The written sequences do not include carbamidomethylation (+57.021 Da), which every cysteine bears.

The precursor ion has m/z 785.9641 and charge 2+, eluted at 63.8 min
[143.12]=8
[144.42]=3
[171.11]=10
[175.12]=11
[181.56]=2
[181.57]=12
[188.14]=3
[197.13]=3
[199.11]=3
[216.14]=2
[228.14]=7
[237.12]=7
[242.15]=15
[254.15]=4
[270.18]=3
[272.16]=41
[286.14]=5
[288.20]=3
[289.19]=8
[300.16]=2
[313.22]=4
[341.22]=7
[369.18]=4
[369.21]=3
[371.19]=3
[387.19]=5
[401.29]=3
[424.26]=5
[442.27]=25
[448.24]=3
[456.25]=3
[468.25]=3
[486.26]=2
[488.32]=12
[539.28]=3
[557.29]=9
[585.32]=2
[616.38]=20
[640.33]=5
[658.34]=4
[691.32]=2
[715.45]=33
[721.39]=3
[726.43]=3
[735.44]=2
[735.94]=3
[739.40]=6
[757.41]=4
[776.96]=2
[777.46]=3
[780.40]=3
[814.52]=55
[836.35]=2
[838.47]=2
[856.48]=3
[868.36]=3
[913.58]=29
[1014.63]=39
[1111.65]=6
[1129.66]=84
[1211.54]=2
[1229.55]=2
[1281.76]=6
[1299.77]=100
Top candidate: TK(ac)K(ac)DTVVVQSLIR (good)
Calculated mass: 1569.9090 Da
Mass error: +3.0 ppm
Backbone bonds with an ion: 12 of 12
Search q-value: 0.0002
Neutral mass: 1569.914 Da
Peak annotations:
1299.77 y11
1129.66 y10
814.52 y7
272.16 b2
1014.63 y9
715.45 y6
913.58 y8
442.27 b3
616.38 y5
488.32 y4
175.12 y1
557.29 b4
143.12 K(ac) immonium
228.14 internal VQ
341.22 internal K(ac)K(ac)
1281.76 y11-H2O
1111.65 y10-H2O
739.40 b6-H2O
640.33 b5-H2O
387.19 internal K(ac)DT
286.14 internal K(ac)D
424.26 b3-H2O
658.34 b5
369.18 internal K(ac)DT-H2O
313.22 internal K(ac)K(ac)-CO
757.41 b6
254.15 b2-H2O
456.25 internal K(ac)K(ac)D
288.20 y2
735.94 y12 2+ iso1
777.46 prec-H2O 2+ iso1
539.28 b4-H2O
726.43 y12-H2O 2+
856.48 b7
401.29 y3
838.47 b7-H2O
486.26 internal K(ac)DTV
735.44 y12 2+
776.96 prec-H2O 2+

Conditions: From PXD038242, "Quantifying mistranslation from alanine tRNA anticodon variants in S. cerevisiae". Sample source (organism): Saccharomyces cerevisiae. Recorded for this sample: material: cells; medium: medium lacking leucine and uracil. The proteins were cleaved with trypsin. The instrument in this experiment was Orbitrap Eclipse; ions were fragmented by HCD.